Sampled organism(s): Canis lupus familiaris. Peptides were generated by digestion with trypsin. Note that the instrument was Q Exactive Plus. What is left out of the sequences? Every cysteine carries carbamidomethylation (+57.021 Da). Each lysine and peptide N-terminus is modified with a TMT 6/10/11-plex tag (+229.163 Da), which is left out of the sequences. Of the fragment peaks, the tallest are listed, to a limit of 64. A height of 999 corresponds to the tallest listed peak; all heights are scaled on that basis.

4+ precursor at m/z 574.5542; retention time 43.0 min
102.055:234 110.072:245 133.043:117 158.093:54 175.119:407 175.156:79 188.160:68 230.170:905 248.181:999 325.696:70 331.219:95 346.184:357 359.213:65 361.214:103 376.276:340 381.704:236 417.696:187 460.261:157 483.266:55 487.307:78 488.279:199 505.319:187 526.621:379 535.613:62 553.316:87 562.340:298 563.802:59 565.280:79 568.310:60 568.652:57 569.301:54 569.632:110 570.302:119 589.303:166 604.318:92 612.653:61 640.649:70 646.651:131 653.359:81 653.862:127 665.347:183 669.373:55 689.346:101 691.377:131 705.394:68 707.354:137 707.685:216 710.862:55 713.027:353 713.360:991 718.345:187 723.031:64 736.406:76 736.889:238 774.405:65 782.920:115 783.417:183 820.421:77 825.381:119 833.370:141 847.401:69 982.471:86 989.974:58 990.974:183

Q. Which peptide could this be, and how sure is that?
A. TEEEDRKEEEGEK
ID confidence: 99%

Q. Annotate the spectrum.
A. 102.055 immonium E | 230.170 tag ion | 331.219 b1 | 376.276 y1 | 460.261 b2 | 487.307 y2-H2O | 488.279 y8 3+ | 505.319 y2 | 526.621 y9 3+ | 535.613 b9 3+ | 562.340 y3 | 569.632 y10 3+ | 570.302 p-NH3 4+ | 589.303 b3 | 612.653 y11 3+ | 640.649 b12 3+ | 653.862 y7 2+ | 665.347 b7-NH3 2+ | 691.377 y4 | 718.345 b4 | 820.421 y5 | 833.370 b5

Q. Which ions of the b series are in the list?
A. b1, b2, b3, b4, b5, b9 and b12.

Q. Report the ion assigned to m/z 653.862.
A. mz=653.862; ion=y7 2+; description=the last 7 residues (KEEEGEK), charge 2+

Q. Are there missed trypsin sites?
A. Number missed: 2, directly after R6 and K7.